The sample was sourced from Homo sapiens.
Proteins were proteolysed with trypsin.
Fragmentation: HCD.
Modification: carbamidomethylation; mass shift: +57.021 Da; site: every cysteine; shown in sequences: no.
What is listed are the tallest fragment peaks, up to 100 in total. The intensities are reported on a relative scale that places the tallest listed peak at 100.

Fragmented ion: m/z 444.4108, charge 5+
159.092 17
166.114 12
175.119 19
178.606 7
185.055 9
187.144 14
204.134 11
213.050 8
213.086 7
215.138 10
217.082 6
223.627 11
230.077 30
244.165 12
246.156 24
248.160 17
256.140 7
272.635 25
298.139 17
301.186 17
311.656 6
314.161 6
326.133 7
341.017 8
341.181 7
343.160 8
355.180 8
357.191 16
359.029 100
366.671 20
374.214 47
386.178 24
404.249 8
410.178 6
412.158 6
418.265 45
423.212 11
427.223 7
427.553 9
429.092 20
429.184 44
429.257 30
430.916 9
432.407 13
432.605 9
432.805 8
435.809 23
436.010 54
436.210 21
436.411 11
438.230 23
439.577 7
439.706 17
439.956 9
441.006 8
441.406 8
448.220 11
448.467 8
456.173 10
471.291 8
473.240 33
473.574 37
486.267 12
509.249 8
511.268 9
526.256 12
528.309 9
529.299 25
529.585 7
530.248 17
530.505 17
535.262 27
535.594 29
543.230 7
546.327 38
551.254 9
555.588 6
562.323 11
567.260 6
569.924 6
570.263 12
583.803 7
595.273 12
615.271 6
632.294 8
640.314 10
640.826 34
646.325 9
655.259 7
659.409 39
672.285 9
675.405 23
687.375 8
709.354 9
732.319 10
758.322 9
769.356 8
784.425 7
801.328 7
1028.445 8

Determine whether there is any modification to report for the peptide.
Yes, specifically carbamylation on the N-terminus.

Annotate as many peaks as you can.
159.09 W immonium | 175.12 y1 | 246.16 y2 | 256.14 y4++ | 311.66 y5-H2O++ | 357.19 y3-NH3 | 374.21 y3 | 412.16 b4-NH3 | 427.55 y10+++ | 429.18 b4 | 441.01 p-NH3^5 | 473.24 y11+++ | 473.57 y11+++ 13C | 535.26 y13+++ | 535.59 y13+++ 13C | 569.92 b14+++ | 570.26 b14+++ 13C | 583.80 y9++ | 640.31 y5 | 640.83 y10++ | 655.26 b6-NH3 | 672.29 b6 | 709.35 y11++ | 769.36 y6 | 801.33 b7

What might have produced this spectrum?
1. (carb)-GGRDWGEHNQRLEEHQAR - 99%

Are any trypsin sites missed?
missed=2; after R3 and R11.

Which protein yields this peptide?
Scaffold attachment factor B2 (SAFB2, Q14151), residues 843 to 860.

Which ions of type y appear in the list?
y1, y2, y3, y4, y5, y6, y9, y10, y11 and y13.